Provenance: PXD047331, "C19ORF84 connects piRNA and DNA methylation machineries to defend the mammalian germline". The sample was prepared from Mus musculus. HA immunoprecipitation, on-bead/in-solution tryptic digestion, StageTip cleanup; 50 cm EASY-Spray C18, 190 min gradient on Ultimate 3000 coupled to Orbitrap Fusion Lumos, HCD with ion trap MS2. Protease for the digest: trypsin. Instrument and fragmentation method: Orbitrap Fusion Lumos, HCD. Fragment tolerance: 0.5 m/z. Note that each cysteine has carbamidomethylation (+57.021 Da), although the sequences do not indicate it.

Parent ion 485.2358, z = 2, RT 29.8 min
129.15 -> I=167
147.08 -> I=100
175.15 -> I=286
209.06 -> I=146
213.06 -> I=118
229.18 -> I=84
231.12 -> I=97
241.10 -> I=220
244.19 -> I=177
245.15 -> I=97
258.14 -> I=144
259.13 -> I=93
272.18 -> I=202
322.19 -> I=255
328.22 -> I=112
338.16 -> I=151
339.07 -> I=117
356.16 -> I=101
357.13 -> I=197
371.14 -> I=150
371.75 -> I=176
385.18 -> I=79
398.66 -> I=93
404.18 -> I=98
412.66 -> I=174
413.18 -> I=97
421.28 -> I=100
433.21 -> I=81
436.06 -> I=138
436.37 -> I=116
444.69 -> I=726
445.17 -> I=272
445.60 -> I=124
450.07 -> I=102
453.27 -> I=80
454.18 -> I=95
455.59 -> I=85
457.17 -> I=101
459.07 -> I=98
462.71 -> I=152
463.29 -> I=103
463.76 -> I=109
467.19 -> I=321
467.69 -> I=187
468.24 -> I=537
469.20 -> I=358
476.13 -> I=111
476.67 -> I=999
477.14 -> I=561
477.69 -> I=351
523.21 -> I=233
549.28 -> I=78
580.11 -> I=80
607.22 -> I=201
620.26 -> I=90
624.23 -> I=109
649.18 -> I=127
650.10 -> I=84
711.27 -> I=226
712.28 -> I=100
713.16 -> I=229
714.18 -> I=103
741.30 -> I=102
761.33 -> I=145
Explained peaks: 476.67 [prec-H2O^2], 477.14 [prec-NH3^2], 175.15 [y(1)], 357.13 [b(3)], 338.16 [y(2)], 741.30 [y(6)], 229.18 [b(2)]
Matches: {"EVQSTSYR": "possible"}
Measured neutral mass: 968.457 Da